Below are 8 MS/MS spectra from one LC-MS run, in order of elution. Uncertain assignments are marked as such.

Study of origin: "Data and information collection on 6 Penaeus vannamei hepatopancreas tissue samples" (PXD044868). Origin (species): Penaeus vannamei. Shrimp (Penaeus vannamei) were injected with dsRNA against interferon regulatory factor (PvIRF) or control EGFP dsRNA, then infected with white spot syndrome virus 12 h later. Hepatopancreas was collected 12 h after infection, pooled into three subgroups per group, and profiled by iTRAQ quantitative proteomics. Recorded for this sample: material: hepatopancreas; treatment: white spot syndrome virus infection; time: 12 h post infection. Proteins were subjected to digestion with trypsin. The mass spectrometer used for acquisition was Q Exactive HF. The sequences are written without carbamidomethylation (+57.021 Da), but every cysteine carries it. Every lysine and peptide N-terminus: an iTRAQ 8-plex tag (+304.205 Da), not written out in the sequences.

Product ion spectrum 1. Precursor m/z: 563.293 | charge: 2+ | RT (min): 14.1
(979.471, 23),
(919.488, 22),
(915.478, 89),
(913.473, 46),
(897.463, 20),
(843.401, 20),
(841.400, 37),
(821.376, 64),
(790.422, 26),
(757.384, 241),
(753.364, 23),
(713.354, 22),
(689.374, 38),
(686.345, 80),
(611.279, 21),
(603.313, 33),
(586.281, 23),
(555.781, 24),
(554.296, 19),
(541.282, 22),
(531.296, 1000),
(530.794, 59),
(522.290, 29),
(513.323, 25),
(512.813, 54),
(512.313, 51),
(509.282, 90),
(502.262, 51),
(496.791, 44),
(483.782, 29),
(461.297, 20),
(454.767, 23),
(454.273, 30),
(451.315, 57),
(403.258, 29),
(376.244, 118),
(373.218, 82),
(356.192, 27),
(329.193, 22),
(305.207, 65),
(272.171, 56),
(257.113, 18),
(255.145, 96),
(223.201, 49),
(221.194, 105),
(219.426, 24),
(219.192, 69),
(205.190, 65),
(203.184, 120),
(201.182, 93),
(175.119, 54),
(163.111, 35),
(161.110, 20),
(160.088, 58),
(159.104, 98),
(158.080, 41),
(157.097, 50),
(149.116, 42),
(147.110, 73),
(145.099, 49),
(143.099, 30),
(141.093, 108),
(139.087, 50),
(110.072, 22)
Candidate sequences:
1. AM[Oxidation]TETPR [good]
Interpreted peaks:
(979.471, 23) "n/a",
(919.488, 22) "n/a",
(915.478, 89) "n/a",
(913.473, 46) "n/a",
(897.463, 20) "n/a",
(843.401, 20) "n/a",
(841.400, 37) "n/a",
(821.376, 64) "n/a",
(790.422, 26) "b5-CH4SO",
(757.384, 241) "n/a",
(753.364, 23) "b4",
(713.354, 22) "n/a",
(689.374, 38) "b4-CH4SO",
(686.345, 80) "y6-CH4SO",
(611.279, 21) "n/a",
(603.313, 33) "y5",
(586.281, 23) "y5-NH3",
(555.781, 24) "n/a",
(554.296, 19) "precursor-H2O^2",
(541.282, 22) "n/a",
(531.296, 1000) "precursor-CH4SO^2",
(530.794, 59) "n/a",
(522.290, 29) "n/a",
(513.323, 25) "n/a",
(512.813, 54) "n/a",
(512.313, 51) "n/a",
(509.282, 90) "n/a",
(502.262, 51) "y4",
(496.791, 44) "n/a",
(483.782, 29) "n/a",
(461.297, 20) "n/a",
(454.767, 23) "n/a",
(454.273, 30) "n/a",
(451.315, 57) "n/a",
(403.258, 29) "n/a",
(376.244, 118) "b1",
(373.218, 82) "y3",
(356.192, 27) "y3-NH3",
(329.193, 22) "n/a",
(305.207, 65) "n/a",
(272.171, 56) "y2",
(257.113, 18) "n/a",
(255.145, 96) "y2-NH3",
(223.201, 49) "n/a",
(221.194, 105) "n/a",
(219.426, 24) "n/a",
(219.192, 69) "n/a",
(205.190, 65) "n/a",
(203.184, 120) "n/a",
(201.182, 93) "n/a",
(175.119, 54) "y1",
(163.111, 35) "n/a",
(161.110, 20) "n/a",
(160.088, 58) "n/a",
(159.104, 98) "n/a",
(158.080, 41) "n/a",
(157.097, 50) "n/a",
(149.116, 42) "n/a",
(147.110, 73) "n/a",
(145.099, 49) "n/a",
(143.099, 30) "n/a",
(141.093, 108) "n/a",
(139.087, 50) "n/a",
(110.072, 22) "n/a"

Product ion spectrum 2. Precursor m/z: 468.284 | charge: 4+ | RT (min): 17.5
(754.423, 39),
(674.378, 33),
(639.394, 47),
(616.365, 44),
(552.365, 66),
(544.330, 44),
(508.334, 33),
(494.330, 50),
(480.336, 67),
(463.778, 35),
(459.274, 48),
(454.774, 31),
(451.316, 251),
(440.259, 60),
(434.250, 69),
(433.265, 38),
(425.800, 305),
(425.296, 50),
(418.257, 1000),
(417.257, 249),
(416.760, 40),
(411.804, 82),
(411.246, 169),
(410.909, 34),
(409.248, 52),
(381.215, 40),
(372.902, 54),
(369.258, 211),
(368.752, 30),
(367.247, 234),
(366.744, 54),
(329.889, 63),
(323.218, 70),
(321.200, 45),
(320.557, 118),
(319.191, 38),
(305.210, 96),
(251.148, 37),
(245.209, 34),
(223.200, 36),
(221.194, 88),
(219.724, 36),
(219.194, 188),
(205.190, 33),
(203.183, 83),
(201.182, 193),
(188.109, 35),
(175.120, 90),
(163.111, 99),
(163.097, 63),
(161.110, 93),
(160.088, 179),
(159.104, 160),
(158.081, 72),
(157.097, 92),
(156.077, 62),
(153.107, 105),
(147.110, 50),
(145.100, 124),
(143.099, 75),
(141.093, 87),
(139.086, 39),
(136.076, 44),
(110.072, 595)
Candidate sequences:
1. KLHEDSTK [firm]
Interpreted peaks:
(754.423, 39) "y4",
(674.378, 33) "n/a",
(639.394, 47) "y3",
(616.365, 44) "b5^2",
(552.365, 66) "y2",
(544.330, 44) "n/a",
(508.334, 33) "n/a",
(494.330, 50) "b3^2",
(480.336, 67) "n/a",
(463.778, 35) "precursor-H2O^4",
(459.274, 48) "n/a",
(454.774, 31) "n/a",
(451.316, 251) "y1",
(440.259, 60) "b6^3",
(434.250, 69) "n/a",
(433.265, 38) "n/a",
(425.800, 305) "b2^2",
(425.296, 50) "n/a",
(418.257, 1000) "n/a",
(417.257, 249) "n/a",
(416.760, 40) "n/a",
(411.804, 82) "n/a",
(411.246, 169) "b5^3",
(410.909, 34) "n/a",
(409.248, 52) "n/a",
(381.215, 40) "n/a",
(372.902, 54) "b4^3",
(369.258, 211) "b1^2",
(368.752, 30) "n/a",
(367.247, 234) "n/a",
(366.744, 54) "n/a",
(329.889, 63) "b3^3",
(323.218, 70) "n/a",
(321.200, 45) "n/a",
(320.557, 118) "n/a",
(319.191, 38) "n/a",
(305.210, 96) "cleaved tag",
(251.148, 37) "n/a",
(245.209, 34) "n/a",
(223.200, 36) "n/a",
(221.194, 88) "n/a",
(219.724, 36) "n/a",
(219.194, 188) "n/a",
(205.190, 33) "n/a",
(203.183, 83) "n/a",
(201.182, 193) "n/a",
(188.109, 35) "n/a",
(175.120, 90) "n/a",
(163.111, 99) "n/a",
(163.097, 63) "n/a",
(161.110, 93) "n/a",
(160.088, 179) "n/a",
(159.104, 160) "n/a",
(158.081, 72) "n/a",
(157.097, 92) "n/a",
(156.077, 62) "n/a",
(153.107, 105) "n/a",
(147.110, 50) "n/a",
(145.100, 124) "n/a",
(143.099, 75) "n/a",
(141.093, 87) "n/a",
(139.086, 39) "n/a",
(136.076, 44) "n/a",
(110.072, 595) "H immonium"

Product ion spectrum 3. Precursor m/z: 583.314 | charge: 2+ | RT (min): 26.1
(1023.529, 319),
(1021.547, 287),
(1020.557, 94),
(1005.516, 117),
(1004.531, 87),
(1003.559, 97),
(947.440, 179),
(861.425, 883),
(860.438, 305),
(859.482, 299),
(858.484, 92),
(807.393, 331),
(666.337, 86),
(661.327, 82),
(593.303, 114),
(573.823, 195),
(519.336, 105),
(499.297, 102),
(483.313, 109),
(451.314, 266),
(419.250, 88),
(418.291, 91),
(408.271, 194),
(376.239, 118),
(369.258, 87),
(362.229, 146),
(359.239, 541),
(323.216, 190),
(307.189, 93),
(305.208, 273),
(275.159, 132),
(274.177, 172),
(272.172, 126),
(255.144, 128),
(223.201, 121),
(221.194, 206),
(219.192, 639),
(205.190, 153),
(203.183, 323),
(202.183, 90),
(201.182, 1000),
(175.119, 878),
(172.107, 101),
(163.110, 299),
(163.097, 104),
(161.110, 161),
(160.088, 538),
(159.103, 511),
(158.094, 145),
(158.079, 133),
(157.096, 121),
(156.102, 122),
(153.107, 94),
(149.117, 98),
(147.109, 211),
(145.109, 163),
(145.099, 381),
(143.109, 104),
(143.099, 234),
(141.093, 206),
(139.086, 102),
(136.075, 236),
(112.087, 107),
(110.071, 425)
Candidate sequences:
1. GCAVDLAR [good]
Interpreted peaks:
(1023.529, 319) "n/a",
(1021.547, 287) "n/a",
(1020.557, 94) "n/a",
(1005.516, 117) "n/a",
(1004.531, 87) "n/a",
(1003.559, 97) "n/a",
(947.440, 179) "n/a",
(861.425, 883) "n/a",
(860.438, 305) "n/a",
(859.482, 299) "n/a",
(858.484, 92) "n/a",
(807.393, 331) "b5",
(666.337, 86) "n/a",
(661.327, 82) "n/a",
(593.303, 114) "b3",
(573.823, 195) "n/a",
(519.336, 105) "n/a",
(499.297, 102) "n/a",
(483.313, 109) "n/a",
(451.314, 266) "n/a",
(419.250, 88) "n/a",
(418.291, 91) "n/a",
(408.271, 194) "n/a",
(376.239, 118) "n/a",
(369.258, 87) "n/a",
(362.229, 146) "b1",
(359.239, 541) "y3",
(323.216, 190) "n/a",
(307.189, 93) "n/a",
(305.208, 273) "n/a",
(275.159, 132) "n/a",
(274.177, 172) "n/a",
(272.172, 126) "n/a",
(255.144, 128) "n/a",
(223.201, 121) "n/a",
(221.194, 206) "n/a",
(219.192, 639) "n/a",
(205.190, 153) "n/a",
(203.183, 323) "n/a",
(202.183, 90) "n/a",
(201.182, 1000) "n/a",
(175.119, 878) "y1",
(172.107, 101) "n/a",
(163.110, 299) "n/a",
(163.097, 104) "n/a",
(161.110, 161) "n/a",
(160.088, 538) "n/a",
(159.103, 511) "n/a",
(158.094, 145) "y1-NH3",
(158.079, 133) "n/a",
(157.096, 121) "n/a",
(156.102, 122) "n/a",
(153.107, 94) "n/a",
(149.117, 98) "n/a",
(147.109, 211) "n/a",
(145.109, 163) "n/a",
(145.099, 381) "n/a",
(143.109, 104) "n/a",
(143.099, 234) "n/a",
(141.093, 206) "n/a",
(139.086, 102) "n/a",
(136.075, 236) "n/a",
(112.087, 107) "R-NH3 immonium",
(110.071, 425) "n/a"

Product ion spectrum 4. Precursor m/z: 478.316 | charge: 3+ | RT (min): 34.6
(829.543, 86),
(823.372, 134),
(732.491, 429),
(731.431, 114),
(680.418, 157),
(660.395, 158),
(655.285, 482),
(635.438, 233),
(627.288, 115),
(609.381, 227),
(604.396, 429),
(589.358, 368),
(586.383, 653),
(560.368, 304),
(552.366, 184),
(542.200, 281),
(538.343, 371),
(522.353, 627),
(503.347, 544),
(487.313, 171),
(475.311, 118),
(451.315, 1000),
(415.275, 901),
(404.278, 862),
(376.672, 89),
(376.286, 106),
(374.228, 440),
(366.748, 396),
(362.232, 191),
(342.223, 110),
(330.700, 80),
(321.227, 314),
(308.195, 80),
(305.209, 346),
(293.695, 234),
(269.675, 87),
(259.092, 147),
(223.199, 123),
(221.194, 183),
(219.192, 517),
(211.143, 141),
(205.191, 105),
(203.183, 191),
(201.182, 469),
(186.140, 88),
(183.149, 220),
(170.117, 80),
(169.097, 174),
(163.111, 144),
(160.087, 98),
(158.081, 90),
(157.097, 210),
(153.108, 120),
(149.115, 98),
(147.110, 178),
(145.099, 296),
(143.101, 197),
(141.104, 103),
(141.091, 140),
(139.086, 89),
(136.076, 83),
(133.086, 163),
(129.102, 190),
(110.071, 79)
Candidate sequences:
1. VVTPPLAK [firm]
Interpreted peaks:
(829.543, 86) "y5",
(823.372, 134) "n/a",
(732.491, 429) "y4",
(731.431, 114) "n/a",
(680.418, 157) "n/a",
(660.395, 158) "n/a",
(655.285, 482) "n/a",
(635.438, 233) "y3",
(627.288, 115) "n/a",
(609.381, 227) "n/a",
(604.396, 429) "b3",
(589.358, 368) "n/a",
(586.383, 653) "b3-H2O",
(560.368, 304) "n/a",
(552.366, 184) "n/a",
(542.200, 281) "n/a",
(538.343, 371) "n/a",
(522.353, 627) "y2",
(503.347, 544) "b2",
(487.313, 171) "n/a",
(475.311, 118) "n/a",
(451.315, 1000) "y1",
(415.275, 901) "y5^2",
(404.278, 862) "b1",
(376.672, 89) "n/a",
(376.286, 106) "a1",
(374.228, 440) "n/a",
(366.748, 396) "y4^2",
(362.232, 191) "n/a",
(342.223, 110) "n/a",
(330.700, 80) "n/a",
(321.227, 314) "n/a",
(308.195, 80) "internal PPL",
(305.209, 346) "cleaved tag",
(293.695, 234) "n/a",
(269.675, 87) "n/a",
(259.092, 147) "n/a",
(223.199, 123) "n/a",
(221.194, 183) "n/a",
(219.192, 517) "n/a",
(211.143, 141) "n/a",
(205.191, 105) "n/a",
(203.183, 191) "n/a",
(201.182, 469) "n/a",
(186.140, 88) "n/a",
(183.149, 220) "n/a",
(170.117, 80) "n/a",
(169.097, 174) "n/a",
(163.111, 144) "n/a",
(160.087, 98) "n/a",
(158.081, 90) "n/a",
(157.097, 210) "n/a",
(153.108, 120) "n/a",
(149.115, 98) "n/a",
(147.110, 178) "n/a",
(145.099, 296) "n/a",
(143.101, 197) "n/a",
(141.104, 103) "n/a",
(141.091, 140) "n/a",
(139.086, 89) "n/a",
(136.076, 83) "n/a",
(133.086, 163) "n/a",
(129.102, 190) "n/a",
(110.071, 79) "n/a"

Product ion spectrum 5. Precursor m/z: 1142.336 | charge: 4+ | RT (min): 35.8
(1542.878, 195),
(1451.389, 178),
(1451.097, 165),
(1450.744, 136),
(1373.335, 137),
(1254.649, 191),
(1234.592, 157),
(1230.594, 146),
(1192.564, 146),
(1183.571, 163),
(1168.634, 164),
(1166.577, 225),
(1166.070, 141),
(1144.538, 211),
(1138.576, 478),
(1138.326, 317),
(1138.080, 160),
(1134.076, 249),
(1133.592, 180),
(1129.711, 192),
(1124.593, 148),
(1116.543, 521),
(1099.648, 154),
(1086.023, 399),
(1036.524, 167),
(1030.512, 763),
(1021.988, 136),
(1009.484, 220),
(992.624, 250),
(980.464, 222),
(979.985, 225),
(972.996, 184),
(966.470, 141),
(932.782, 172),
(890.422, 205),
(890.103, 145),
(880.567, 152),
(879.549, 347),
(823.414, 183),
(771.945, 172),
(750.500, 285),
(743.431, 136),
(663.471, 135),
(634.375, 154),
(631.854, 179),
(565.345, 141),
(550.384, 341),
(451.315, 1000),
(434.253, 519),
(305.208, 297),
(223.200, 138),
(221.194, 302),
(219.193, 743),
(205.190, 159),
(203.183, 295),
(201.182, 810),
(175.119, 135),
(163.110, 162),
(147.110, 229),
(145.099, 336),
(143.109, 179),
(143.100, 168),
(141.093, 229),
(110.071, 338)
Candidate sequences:
1. ESLASQSVRPAAEGQENGDVHAEQTQGPSTAHLESLVK [good]
Interpreted peaks:
(1542.878, 195) "y12",
(1451.389, 178) "n/a",
(1451.097, 165) "n/a",
(1450.744, 136) "n/a",
(1373.335, 137) "n/a",
(1254.649, 191) "y21^2",
(1234.592, 157) "n/a",
(1230.594, 146) "n/a",
(1192.564, 146) "n/a",
(1183.571, 163) "n/a",
(1168.634, 164) "y19^2",
(1166.577, 225) "n/a",
(1166.070, 141) "n/a",
(1144.538, 211) "n/a",
(1138.576, 478) "precursor-NH3^4 M+2",
(1138.326, 317) "precursor-NH3^4 M+1",
(1138.080, 160) "precursor-NH3^4",
(1134.076, 249) "n/a",
(1133.592, 180) "n/a",
(1129.711, 192) "n/a",
(1124.593, 148) "n/a",
(1116.543, 521) "n/a",
(1099.648, 154) "n/a",
(1086.023, 399) "n/a",
(1036.524, 167) "n/a",
(1030.512, 763) "n/a",
(1021.988, 136) "n/a",
(1009.484, 220) "n/a",
(992.624, 250) "y6",
(980.464, 222) "n/a",
(979.985, 225) "n/a",
(972.996, 184) "b16^2",
(966.470, 141) "n/a",
(932.782, 172) "n/a",
(890.422, 205) "n/a",
(890.103, 145) "n/a",
(880.567, 152) "n/a",
(879.549, 347) "y5",
(823.414, 183) "n/a",
(771.945, 172) "y12^2",
(750.500, 285) "y4",
(743.431, 136) "y11^2",
(663.471, 135) "y3",
(634.375, 154) "b3",
(631.854, 179) "b9^2",
(565.345, 141) "y7^2",
(550.384, 341) "y2",
(451.315, 1000) "y1",
(434.253, 519) "b1",
(305.208, 297) "n/a",
(223.200, 138) "n/a",
(221.194, 302) "n/a",
(219.193, 743) "n/a",
(205.190, 159) "n/a",
(203.183, 295) "n/a",
(201.182, 810) "n/a",
(175.119, 135) "n/a",
(163.110, 162) "n/a",
(147.110, 229) "n/a",
(145.099, 336) "n/a",
(143.109, 179) "n/a",
(143.100, 168) "n/a",
(141.093, 229) "n/a",
(110.071, 338) "H immonium"

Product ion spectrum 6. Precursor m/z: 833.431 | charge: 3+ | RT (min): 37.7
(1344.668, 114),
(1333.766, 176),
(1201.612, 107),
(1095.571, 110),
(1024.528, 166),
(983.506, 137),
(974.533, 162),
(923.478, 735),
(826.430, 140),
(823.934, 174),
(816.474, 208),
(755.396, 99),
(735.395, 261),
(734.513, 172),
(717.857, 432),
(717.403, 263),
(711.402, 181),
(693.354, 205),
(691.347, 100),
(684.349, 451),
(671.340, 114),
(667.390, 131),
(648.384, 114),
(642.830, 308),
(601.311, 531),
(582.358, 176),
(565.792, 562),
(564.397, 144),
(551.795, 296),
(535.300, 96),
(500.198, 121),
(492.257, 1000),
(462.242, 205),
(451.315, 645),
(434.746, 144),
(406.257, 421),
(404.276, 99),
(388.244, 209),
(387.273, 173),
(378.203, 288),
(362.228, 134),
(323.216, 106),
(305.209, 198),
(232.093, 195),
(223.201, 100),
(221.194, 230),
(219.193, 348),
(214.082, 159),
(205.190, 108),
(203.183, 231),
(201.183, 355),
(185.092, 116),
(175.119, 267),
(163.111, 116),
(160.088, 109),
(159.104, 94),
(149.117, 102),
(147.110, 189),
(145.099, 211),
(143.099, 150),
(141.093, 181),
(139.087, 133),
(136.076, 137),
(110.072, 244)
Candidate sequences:
1. TPHDLDFATTATPDEMK [firm]
Interpreted peaks:
(1344.668, 114) "n/a",
(1333.766, 176) "n/a",
(1201.612, 107) "b8",
(1095.571, 110) "y7",
(1024.528, 166) "y6",
(983.506, 137) "b6",
(974.533, 162) "n/a",
(923.478, 735) "y5",
(826.430, 140) "y4",
(823.934, 174) "n/a",
(816.474, 208) "n/a",
(755.396, 99) "b4",
(735.395, 261) "n/a",
(734.513, 172) "n/a",
(717.857, 432) "n/a",
(717.403, 263) "n/a",
(711.402, 181) "y3",
(693.354, 205) "b10-H2O^2",
(691.347, 100) "n/a",
(684.349, 451) "n/a",
(671.340, 114) "n/a",
(667.390, 131) "n/a",
(648.384, 114) "n/a",
(642.830, 308) "b9-H2O^2",
(601.311, 531) "b8^2",
(582.358, 176) "y2",
(565.792, 562) "b7^2",
(564.397, 144) "n/a",
(551.795, 296) "n/a",
(535.300, 96) "n/a",
(500.198, 121) "n/a",
(492.257, 1000) "b6^2",
(462.242, 205) "y5^2",
(451.315, 645) "y1",
(434.746, 144) "b5^2",
(406.257, 421) "b1",
(404.276, 99) "n/a",
(388.244, 209) "n/a",
(387.273, 173) "n/a",
(378.203, 288) "b4^2",
(362.228, 134) "n/a",
(323.216, 106) "n/a",
(305.209, 198) "n/a",
(232.093, 195) "n/a",
(223.201, 100) "n/a",
(221.194, 230) "n/a",
(219.193, 348) "n/a",
(214.082, 159) "n/a",
(205.190, 108) "n/a",
(203.183, 231) "n/a",
(201.183, 355) "n/a",
(185.092, 116) "n/a",
(175.119, 267) "n/a",
(163.111, 116) "n/a",
(160.088, 109) "n/a",
(159.104, 94) "n/a",
(149.117, 102) "n/a",
(147.110, 189) "n/a",
(145.099, 211) "n/a",
(143.099, 150) "n/a",
(141.093, 181) "n/a",
(139.087, 133) "n/a",
(136.076, 137) "n/a",
(110.072, 244) "H immonium"

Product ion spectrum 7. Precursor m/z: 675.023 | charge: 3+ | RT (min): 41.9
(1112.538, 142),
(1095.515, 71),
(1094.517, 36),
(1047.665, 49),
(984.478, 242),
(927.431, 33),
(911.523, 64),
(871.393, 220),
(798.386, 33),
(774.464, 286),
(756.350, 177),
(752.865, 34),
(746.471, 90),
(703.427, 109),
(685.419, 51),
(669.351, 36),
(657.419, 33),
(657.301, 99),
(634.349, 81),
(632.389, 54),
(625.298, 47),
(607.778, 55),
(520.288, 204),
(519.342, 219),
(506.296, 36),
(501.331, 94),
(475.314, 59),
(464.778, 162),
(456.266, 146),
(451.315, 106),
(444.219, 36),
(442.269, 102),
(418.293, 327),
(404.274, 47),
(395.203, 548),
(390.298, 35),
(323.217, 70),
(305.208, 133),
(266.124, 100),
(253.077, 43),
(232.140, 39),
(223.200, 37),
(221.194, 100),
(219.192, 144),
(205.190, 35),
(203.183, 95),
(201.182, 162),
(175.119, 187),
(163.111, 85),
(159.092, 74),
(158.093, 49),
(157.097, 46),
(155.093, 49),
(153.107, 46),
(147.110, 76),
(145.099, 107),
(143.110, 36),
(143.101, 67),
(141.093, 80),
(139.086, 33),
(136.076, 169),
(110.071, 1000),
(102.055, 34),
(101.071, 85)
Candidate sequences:
1. LTPSAHQIDVFDGYR [firm]
Interpreted peaks:
(1112.538, 142) "y9",
(1095.515, 71) "y9-NH3",
(1094.517, 36) "y9-H2O",
(1047.665, 49) "n/a",
(984.478, 242) "y8",
(927.431, 33) "n/a",
(911.523, 64) "b6",
(871.393, 220) "y7",
(798.386, 33) "n/a",
(774.464, 286) "b5",
(756.350, 177) "n/a",
(752.865, 34) "y13^2",
(746.471, 90) "a5",
(703.427, 109) "b4",
(685.419, 51) "b4-H2O",
(669.351, 36) "precursor-NH3^3",
(657.419, 33) "n/a",
(657.301, 99) "y5",
(634.349, 81) "b9^2",
(632.389, 54) "n/a",
(625.298, 47) "y10^2",
(607.778, 55) "n/a",
(520.288, 204) "n/a",
(519.342, 219) "b2",
(506.296, 36) "n/a",
(501.331, 94) "b2-H2O",
(475.314, 59) "n/a",
(464.778, 162) "n/a",
(456.266, 146) "b6^2",
(451.315, 106) "n/a",
(444.219, 36) "n/a",
(442.269, 102) "n/a",
(418.293, 327) "b1",
(404.274, 47) "n/a",
(395.203, 548) "y3",
(390.298, 35) "a1",
(323.217, 70) "n/a",
(305.208, 133) "n/a",
(266.124, 100) "internal HQ",
(253.077, 43) "n/a",
(232.140, 39) "n/a",
(223.200, 37) "n/a",
(221.194, 100) "n/a",
(219.192, 144) "n/a",
(205.190, 35) "n/a",
(203.183, 95) "n/a",
(201.182, 162) "n/a",
(175.119, 187) "y1",
(163.111, 85) "n/a",
(159.092, 74) "n/a",
(158.093, 49) "y1-NH3",
(157.097, 46) "n/a",
(155.093, 49) "n/a",
(153.107, 46) "n/a",
(147.110, 76) "n/a",
(145.099, 107) "n/a",
(143.110, 36) "n/a",
(143.101, 67) "n/a",
(141.093, 80) "n/a",
(139.086, 33) "n/a",
(136.076, 169) "Y immonium",
(110.071, 1000) "H immonium",
(102.055, 34) "n/a",
(101.071, 85) "Q immonium"

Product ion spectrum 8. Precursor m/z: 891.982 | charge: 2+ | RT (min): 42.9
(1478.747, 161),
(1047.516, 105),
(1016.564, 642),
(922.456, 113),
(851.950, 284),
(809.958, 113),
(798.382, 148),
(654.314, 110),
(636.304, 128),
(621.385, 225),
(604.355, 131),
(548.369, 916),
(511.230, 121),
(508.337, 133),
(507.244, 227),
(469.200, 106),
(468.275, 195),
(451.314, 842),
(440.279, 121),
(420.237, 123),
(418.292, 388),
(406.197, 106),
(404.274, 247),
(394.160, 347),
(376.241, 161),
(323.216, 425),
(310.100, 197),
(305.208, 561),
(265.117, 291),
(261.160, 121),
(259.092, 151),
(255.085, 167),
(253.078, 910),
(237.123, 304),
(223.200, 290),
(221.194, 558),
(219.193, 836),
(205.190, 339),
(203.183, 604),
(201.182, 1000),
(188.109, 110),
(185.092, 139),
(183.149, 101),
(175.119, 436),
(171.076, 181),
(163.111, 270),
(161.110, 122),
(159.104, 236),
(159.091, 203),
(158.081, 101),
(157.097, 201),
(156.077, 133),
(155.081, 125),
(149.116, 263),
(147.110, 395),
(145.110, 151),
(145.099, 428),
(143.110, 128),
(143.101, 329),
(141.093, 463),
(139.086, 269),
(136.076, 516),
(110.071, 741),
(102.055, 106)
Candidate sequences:
1. YMETAFAVDK [tentative]
Interpreted peaks:
(1478.747, 161) "n/a",
(1047.516, 105) "b6",
(1016.564, 642) "n/a",
(922.456, 113) "n/a",
(851.950, 284) "n/a",
(809.958, 113) "n/a",
(798.382, 148) "n/a",
(654.314, 110) "n/a",
(636.304, 128) "n/a",
(621.385, 225) "n/a",
(604.355, 131) "n/a",
(548.369, 916) "n/a",
(511.230, 121) "n/a",
(508.337, 133) "n/a",
(507.244, 227) "n/a",
(469.200, 106) "n/a",
(468.275, 195) "b1",
(451.314, 842) "y1",
(440.279, 121) "a1",
(420.237, 123) "n/a",
(418.292, 388) "n/a",
(406.197, 106) "n/a",
(404.274, 247) "n/a",
(394.160, 347) "n/a",
(376.241, 161) "n/a",
(323.216, 425) "n/a",
(310.100, 197) "n/a",
(305.208, 561) "n/a",
(265.117, 291) "n/a",
(261.160, 121) "n/a",
(259.092, 151) "n/a",
(255.085, 167) "n/a",
(253.078, 910) "n/a",
(237.123, 304) "n/a",
(223.200, 290) "n/a",
(221.194, 558) "n/a",
(219.193, 836) "n/a",
(205.190, 339) "n/a",
(203.183, 604) "n/a",
(201.182, 1000) "n/a",
(188.109, 110) "n/a",
(185.092, 139) "n/a",
(183.149, 101) "n/a",
(175.119, 436) "n/a",
(171.076, 181) "n/a",
(163.111, 270) "n/a",
(161.110, 122) "n/a",
(159.104, 236) "n/a",
(159.091, 203) "n/a",
(158.081, 101) "n/a",
(157.097, 201) "n/a",
(156.077, 133) "n/a",
(155.081, 125) "n/a",
(149.116, 263) "n/a",
(147.110, 395) "n/a",
(145.110, 151) "n/a",
(145.099, 428) "n/a",
(143.110, 128) "n/a",
(143.101, 329) "n/a",
(141.093, 463) "n/a",
(139.086, 269) "n/a",
(136.076, 516) "Y immonium",
(110.071, 741) "n/a",
(102.055, 106) "E immonium"